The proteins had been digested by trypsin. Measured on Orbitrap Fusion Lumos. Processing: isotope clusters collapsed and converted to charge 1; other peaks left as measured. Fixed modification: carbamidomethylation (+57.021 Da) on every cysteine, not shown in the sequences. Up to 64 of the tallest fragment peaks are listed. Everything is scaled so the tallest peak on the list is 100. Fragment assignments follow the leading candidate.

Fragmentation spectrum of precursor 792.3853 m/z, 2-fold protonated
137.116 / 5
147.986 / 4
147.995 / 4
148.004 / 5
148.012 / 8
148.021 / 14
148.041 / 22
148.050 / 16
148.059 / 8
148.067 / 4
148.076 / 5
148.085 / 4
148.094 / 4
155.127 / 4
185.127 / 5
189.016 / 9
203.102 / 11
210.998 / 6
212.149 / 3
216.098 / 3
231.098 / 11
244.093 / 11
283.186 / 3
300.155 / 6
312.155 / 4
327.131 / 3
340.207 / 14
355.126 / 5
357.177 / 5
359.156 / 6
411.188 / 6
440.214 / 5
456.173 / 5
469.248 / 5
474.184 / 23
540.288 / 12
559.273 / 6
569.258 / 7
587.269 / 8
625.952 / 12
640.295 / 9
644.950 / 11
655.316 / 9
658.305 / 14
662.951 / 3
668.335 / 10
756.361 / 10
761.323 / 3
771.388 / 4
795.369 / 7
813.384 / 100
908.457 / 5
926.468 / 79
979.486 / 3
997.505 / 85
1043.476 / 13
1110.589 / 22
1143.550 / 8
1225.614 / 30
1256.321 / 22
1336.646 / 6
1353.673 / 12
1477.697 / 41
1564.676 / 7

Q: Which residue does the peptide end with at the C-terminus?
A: The residue is lysine (K).

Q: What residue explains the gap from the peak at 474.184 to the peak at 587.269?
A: The observed gap, 113.085, agrees with the residue mass of leucine or isoleucine (L/I), 113.084.

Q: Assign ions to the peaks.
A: {"137.12": "y1-H2O", "155.13": "y1", "185.13": "internal LA", "203.10": "a2", "216.10": "internal QD-CO", "231.10": "b2", "244.09": "internal QD", "283.19": "y2", "300.16": "internal DLA", "340.21": "y3", "357.18": "internal QDL", "359.16": "b3", "456.17": "b4-H2O", "469.25": "y4", "474.18": "b4", "540.29": "y5", "559.27": "a5", "569.26": "b5-H2O", "587.27": "b5", "640.30": "b6-H2O", "655.32": "y6", "658.31": "b6", "668.34": "y13-H2O++", "756.36": "y7", "771.39": "b7", "795.37": "y8-H2O", "813.38": "y8", "908.46": "y9-H2O", "926.47": "y9", "979.49": "y10-H2O", "997.51": "y10", "1110.59": "y11", "1225.61": "y12", "1336.65": "y13-NH3", "1353.67": "y13"}

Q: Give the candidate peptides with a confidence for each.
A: TEQDLALGTDAEGQK[Label:13C(6)15N(2)]
Confidence in the match: 99%
Next best: none found

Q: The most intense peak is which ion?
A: The peak at m/z 813.384 is assigned to y8, which represents the last 8 residues (GTDAEGQK), charge 1+.

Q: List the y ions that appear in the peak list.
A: y1, y2, y3, y4, y5, y6, y7, y8, y9, y10, y11, y12 and y13.

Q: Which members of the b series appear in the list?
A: b2, b3, b4, b5, b6 and b7.